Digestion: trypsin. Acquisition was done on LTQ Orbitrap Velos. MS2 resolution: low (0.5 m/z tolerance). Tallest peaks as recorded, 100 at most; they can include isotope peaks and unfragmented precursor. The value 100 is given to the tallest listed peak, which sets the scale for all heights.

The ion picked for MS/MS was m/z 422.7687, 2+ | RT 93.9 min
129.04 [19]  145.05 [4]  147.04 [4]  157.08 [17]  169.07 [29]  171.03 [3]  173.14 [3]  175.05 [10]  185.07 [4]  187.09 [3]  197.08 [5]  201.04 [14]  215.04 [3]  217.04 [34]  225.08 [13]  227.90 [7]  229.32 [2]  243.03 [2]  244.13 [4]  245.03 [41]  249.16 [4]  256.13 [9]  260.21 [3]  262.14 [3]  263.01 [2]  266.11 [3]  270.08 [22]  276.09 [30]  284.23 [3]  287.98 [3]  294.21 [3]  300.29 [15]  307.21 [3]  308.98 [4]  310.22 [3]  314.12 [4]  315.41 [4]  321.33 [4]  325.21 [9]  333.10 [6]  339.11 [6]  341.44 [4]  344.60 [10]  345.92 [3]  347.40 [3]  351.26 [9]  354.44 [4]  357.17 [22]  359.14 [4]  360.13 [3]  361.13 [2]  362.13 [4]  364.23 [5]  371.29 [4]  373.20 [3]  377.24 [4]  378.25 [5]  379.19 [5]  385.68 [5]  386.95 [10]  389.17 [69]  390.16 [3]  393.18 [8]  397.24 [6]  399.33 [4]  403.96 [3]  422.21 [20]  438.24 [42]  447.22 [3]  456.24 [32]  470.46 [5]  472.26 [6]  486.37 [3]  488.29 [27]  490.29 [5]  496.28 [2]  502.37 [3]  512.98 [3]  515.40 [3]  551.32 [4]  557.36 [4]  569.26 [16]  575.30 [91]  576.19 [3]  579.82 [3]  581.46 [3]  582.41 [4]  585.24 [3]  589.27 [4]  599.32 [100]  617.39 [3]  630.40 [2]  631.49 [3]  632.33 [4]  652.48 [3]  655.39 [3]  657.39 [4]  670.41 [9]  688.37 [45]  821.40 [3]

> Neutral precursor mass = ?
It is 843.523 Da, since (m/z − 1.00728) × 2 gives that value.

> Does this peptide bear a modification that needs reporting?
No, nothing to report.

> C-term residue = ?
It is arginine (R).

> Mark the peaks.
129.04,a2
157.08,b2
175.05,y1
245.03,y4(2+)
270.08,b3
276.09,y2
339.11,b4-18
344.60,y6(2+)
357.17,b4
389.17,y3
390.16,y3 13C
438.24,b5-18
456.24,b5
488.29,y4
551.32,b6-18
569.26,b6
575.30,y5
576.19,y5 13C
670.41,b7 or y6-18
688.37,y6

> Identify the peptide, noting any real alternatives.
GVISVLTR [99%]